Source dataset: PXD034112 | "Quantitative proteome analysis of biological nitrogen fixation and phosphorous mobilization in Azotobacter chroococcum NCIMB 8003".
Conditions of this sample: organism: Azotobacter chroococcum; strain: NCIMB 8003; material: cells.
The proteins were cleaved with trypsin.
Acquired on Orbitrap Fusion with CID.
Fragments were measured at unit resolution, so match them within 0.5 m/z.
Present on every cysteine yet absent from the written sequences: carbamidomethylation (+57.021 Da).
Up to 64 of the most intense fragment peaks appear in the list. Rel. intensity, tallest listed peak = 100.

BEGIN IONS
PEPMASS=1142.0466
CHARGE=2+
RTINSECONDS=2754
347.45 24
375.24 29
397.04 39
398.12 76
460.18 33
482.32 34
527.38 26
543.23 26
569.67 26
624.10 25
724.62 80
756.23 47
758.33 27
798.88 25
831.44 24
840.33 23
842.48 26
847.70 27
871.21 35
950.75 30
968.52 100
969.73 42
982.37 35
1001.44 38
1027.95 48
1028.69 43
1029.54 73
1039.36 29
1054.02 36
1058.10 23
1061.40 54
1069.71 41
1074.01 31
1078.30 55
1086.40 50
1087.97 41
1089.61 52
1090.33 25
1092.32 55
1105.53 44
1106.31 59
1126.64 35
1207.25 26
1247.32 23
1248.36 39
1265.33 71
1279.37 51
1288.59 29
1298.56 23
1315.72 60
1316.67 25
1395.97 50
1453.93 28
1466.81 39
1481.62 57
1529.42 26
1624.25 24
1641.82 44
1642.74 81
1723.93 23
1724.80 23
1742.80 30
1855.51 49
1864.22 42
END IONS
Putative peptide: NISIDVCSECHPFYTGKQK - tentative / NLSIDVCSECHPFYTGKQK - tentative / NISLDVCSECHPFYTGKQK - doubtful / NLSLDVCSECHPFYTGKQK - doubtful
Neutral mass: 2282.079 Da
Annotated peaks (best match): 460.18 is y4; 543.23 is b5; 724.62 is y6; 968.52 is y8; 1028.69 is y17^2+; 1105.53 is y9; 1265.33 is y10; 1298.56 is b11-17; 1315.72 is b11; 1316.67 is b11 isotope; 1481.62 is y12; 1641.82 is y13; 1855.51 is y15